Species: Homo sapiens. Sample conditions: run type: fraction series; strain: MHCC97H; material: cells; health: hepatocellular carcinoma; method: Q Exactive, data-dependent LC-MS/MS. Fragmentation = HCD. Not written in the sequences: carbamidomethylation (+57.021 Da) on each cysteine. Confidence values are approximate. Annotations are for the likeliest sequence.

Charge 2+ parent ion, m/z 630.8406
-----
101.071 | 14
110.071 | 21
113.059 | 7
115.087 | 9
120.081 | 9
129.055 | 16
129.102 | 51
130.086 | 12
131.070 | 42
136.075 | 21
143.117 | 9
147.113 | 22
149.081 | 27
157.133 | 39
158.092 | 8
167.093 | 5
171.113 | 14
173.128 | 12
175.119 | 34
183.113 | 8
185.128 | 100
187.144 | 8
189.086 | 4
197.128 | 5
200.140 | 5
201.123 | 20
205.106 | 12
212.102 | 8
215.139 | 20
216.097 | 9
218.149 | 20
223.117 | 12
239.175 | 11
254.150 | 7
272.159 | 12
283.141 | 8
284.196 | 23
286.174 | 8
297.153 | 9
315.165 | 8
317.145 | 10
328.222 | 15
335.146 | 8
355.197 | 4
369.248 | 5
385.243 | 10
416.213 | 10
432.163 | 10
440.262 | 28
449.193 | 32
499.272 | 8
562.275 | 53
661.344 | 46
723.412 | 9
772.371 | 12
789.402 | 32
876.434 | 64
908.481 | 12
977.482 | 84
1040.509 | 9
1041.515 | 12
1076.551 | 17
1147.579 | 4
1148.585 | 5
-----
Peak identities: 185.128 b2 | 977.482 y8 | 876.434 y7 | 562.275 y4 | 661.344 y5 | 157.133 a2 | 175.119 y1 | 789.402 y6 | 449.193 y3 | 284.196 b3 | 201.123 int(VT) | 1076.551 y9 | 171.113 int(AV) | 101.071 Imm-Q | 173.128 int(VT-CO) | 272.159 int(AVT) | 772.371 y6-NH3 | 317.145 int(TSQ) | 385.243 b4 | 432.163 y3-NH3 | 416.213 int(VTSQ) | 216.097 int(SQ) | 143.117 int(AV-CO) | 297.153 int(SQV-H2O) | 315.165 int(SQV) | 158.092 y1-NH3 | 183.113 int(VT-H2O) | 335.146 y2 | 254.150 int(AVT-H2O) | 1148.585 y10 iso1 | 189.086 int(TS) | 1147.579 y10
Possible sequences:
* LAVTSQVINCR	99%
PTMs: only the fixed ones
Formula: C52H93N17O17S
Monoisotopic mass: 1259.6656 Da
Cleavages seen: 10 of 10
From protein: Condensin-2 complex subunit D3 (NCAPD3, P42695)
Observed mass: 1259.667 Da
Order taken from the database: none